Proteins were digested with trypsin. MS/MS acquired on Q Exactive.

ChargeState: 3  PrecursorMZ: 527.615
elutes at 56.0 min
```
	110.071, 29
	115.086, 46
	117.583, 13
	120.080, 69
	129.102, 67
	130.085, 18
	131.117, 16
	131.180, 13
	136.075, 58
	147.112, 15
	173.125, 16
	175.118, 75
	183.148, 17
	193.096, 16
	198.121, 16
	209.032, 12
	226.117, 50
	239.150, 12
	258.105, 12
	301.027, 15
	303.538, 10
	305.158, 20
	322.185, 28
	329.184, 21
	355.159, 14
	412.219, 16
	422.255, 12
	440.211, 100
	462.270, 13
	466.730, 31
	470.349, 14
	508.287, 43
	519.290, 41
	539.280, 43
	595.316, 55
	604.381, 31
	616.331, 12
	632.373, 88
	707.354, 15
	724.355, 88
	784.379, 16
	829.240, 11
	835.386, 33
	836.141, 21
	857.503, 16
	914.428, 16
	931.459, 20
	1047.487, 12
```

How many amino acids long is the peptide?
14 residues in total.

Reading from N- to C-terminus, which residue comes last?
It is arginine (R).

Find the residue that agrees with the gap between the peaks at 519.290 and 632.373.
Taking the difference yields 113.083, in agreement with leucine or isoleucine (L/I), residue mass 113.084.

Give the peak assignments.
120.08	imm F
136.08	imm Y
175.12	y1
198.12	PQ-CO internal
226.12	PQ internal
258.11	QE internal
305.16	y2-NH3
322.19	y2
355.16	PQE internal
466.73	y8-NH3^2
508.29	y4
519.29	b5
595.32	y5
604.38	a6
632.37	b6
724.36	y6
835.39	y7-NH3
931.46	y8-H2O

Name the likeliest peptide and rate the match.
KGIGYLPQESSVFR (confidence 0.99)

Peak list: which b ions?
b5 and b6.

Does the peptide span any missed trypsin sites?
The enzyme failed to cut after K1, giving a count of 1.

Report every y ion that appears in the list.
y1, y2, y4, y5 and y6.

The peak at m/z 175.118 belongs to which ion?
m/z 175.118 is identified as y1, representing the last residue (R), charge 1+.